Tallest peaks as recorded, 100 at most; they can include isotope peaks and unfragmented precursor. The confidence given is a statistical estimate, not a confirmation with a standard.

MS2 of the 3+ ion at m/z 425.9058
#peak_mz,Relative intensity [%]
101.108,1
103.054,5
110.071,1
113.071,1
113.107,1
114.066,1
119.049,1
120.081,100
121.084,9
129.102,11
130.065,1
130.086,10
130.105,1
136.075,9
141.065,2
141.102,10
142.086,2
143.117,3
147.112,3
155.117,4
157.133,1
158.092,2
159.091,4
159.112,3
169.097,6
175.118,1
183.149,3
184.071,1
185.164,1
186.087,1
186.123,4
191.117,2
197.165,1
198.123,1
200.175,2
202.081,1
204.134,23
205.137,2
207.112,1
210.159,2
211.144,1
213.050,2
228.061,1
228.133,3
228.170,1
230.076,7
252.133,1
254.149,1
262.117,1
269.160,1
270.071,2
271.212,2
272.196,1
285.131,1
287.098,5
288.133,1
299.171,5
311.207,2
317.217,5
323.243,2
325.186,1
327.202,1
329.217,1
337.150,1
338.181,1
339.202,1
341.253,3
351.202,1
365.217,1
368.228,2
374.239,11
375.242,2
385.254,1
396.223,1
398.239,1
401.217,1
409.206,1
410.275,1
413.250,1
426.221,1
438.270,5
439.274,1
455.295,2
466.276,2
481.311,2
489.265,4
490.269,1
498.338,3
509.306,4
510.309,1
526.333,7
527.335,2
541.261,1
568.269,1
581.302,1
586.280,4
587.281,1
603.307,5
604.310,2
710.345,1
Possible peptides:
  KVINAFNDGLK[Carbamidomethyl]	0.65
  KVINAFND[Carbamidomethyl]GLK	0.10
Peak labels, taking the likeliest candidate: 204.13 y1, 317.22 y2, 159.11 y2 2+, 374.24 y3, 489.27 y4, 603.31 y5, 228.17 b2, 341.25 b3, 455.30 b4, 526.33 b5, 186.12 y1-H2O, 586.28 y5-NH3, 210.16 b2-H2O, 211.14 b2-NH3, 323.24 b3-H2O, 438.27 b4-NH3, 509.31 b5-NH3, 101.11 a1, 200.18 a2, 498.34 a5, 158.09 int NA-CO, 186.09 int NA, 202.08 int ND-CO, 228.13 int IN, 230.08 int ND, 262.12 int FN, 287.10 int NDG, 299.17 int INA, 327.20 int VIN, 398.24 int VINA, 120.08 immonium F, 121.08 immonium F isotope, 205.14 y1 isotope, 375.24 y3 isotope, 439.27 b4-NH3 isotope, 490.27 y4 isotope, 510.31 b5-NH3 isotope, 527.34 b5 isotope, 587.28 y5-NH3 isotope, 604.31 y5 isotope

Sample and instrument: The sample derives from Rattus norvegicus. Sample details: method: nanoLC-MS/MS, data-dependent acquisition, label-free. Protease used: trypsin.